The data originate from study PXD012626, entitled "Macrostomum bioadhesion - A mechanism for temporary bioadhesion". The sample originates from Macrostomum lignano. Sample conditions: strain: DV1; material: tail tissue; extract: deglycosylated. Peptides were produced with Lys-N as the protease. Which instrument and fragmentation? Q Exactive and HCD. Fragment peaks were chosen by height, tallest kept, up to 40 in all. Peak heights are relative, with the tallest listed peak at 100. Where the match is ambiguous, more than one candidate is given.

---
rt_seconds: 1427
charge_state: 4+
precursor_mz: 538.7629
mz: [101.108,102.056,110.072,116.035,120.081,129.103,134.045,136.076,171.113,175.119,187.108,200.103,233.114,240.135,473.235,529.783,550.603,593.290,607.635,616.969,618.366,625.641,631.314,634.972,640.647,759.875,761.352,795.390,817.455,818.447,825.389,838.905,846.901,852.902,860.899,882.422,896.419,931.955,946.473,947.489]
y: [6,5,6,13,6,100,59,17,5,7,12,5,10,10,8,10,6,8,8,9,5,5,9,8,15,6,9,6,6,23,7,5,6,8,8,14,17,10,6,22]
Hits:
1. KSDAAYAVSAERREDQAAVD, probability 90%
Calculated mass: 2151.0192 Da
Share of listed intensity explained: 32%
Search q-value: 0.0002
Precursor neutral mass: 2151.022 Da
Residues the ladder does not order: K1-A5, Y6-D15
Peak assignments: 134.045 y1; 233.114 y2; 473.235 b5; 550.603 b15 3+; 593.290 b16 3+; 616.969 b17 3+; 640.647 b18 3+; 116.035 y1-H2O; 946.473 b10-H2O; 101.108 a1; 102.056 imm E; 136.076 imm Y